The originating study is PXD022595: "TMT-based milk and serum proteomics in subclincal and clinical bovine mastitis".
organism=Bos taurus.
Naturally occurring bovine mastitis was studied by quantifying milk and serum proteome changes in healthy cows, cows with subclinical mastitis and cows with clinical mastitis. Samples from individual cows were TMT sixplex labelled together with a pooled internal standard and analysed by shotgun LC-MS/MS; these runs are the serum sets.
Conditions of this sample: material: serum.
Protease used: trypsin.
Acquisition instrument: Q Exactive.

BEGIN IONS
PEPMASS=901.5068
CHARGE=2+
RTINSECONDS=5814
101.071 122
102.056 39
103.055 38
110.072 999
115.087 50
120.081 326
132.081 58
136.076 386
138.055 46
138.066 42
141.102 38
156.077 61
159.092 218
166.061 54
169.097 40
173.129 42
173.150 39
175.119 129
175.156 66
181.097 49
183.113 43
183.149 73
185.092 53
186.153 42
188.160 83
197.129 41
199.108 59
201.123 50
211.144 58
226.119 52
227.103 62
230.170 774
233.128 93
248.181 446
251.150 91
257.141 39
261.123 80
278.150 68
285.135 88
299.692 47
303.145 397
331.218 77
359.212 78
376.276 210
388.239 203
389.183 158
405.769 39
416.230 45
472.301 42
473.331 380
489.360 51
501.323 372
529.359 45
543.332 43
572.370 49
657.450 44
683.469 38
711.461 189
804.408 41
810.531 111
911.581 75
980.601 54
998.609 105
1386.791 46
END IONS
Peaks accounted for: 303.145 = y(2) +HF, 416.230 = y(3) +I, 804.408 = y(6) +PYQ, 331.218 = b(1) +[TMT6plex]-T, 388.239 = b(2) +G, 501.323 = b(3) +I, 711.461 = b(5) +PI, 810.531 = b(6) +V, 911.581 = b(7) +T, 998.609 = b(8) +S, 1386.791 = b(11) +PYQ, 285.135 = y(2)-H2O, 980.601 = b(8)-H2O, 473.331 = a(3), 683.469 = a(5), 173.129 = int VT-CO, 183.113 = int VT-H2O, 183.149 = int IP-CO, 185.092 = int SP, 201.123 = int VT, 211.144 = int IP, 233.128 = int PY-CO, 251.150 = int IH, 261.123 = int PY, 389.183 = int PYQ, 101.071 = Q immonium, 110.072 = H immonium, 120.081 = F immonium, 136.076 = Y immonium, 230.170 = cleaved tag
Proposed sequence: [TMT6plex]-TGIPIVTSPYQIHF
Reliability: 99%
Alternatives: none close
Mods: a TMT 6/10/11-plex tag on the N-terminus
Chemical formula: C83[13C]4H133N18[15N]O22
Theoretical neutral mass: 1800.9977 Da
Precursor error: +0.7 ppm
Intensity explained: 69%
Bonds covered: 9 of 13
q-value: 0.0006
Taxon: Bos taurus
Specificity: one end was not made by the enzyme
Order not fixed by the main ion series: P4-I5, P9-Q11, H13-F14